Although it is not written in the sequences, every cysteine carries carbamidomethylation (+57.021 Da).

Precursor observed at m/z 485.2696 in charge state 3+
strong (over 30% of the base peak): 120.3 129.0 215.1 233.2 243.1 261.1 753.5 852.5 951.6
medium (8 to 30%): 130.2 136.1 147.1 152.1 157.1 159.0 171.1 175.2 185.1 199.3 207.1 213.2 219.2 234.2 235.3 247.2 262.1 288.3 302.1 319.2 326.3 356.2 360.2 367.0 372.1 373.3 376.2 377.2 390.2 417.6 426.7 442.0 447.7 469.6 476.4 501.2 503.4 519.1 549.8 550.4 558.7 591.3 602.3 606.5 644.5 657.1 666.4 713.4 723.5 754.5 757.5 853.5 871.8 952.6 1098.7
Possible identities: {"LELFVVSFEKDK": 0.99}
Monoisotopic mass: 1452.7864 Da
Mass error: +0.4 ppm
Intensity explained: 50%
Neutral mass: 1452.787 Da
Residues whose order the peaks leave open: L1-E2, F8-E9, K10-D11
Peak annotations: [(215.1, "a2"), (852.5, "y7"), (753.5, "y6"), (243.1, "b2"), (120.3, "immonium F"), (951.6, "y8"), (129.0, "y1-H2O"), (476.4, "y8++"), (853.5, "y7 isotope"), (390.2, "y3"), (147.1, "y1"), (666.4, "y5"), (606.5, "y10++"), (754.5, "y6 isotope"), (952.6, "y8 isotope"), (503.4, "b4"), (602.3, "b5"), (1098.7, "y9"), (549.8, "y9++"), (356.2, "b3")]

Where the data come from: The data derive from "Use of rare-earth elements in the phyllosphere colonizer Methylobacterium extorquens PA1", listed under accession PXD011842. Sample origin: Methylorubrum extorquens PA1. Sample conditions: strain: PA1; material: bacterial cells. Enzymatic digestion was performed using trypsin. Fragmentation: HCD; instrument: Orbitrap Fusion. MS2 resolution: low (0.5 m/z tolerance).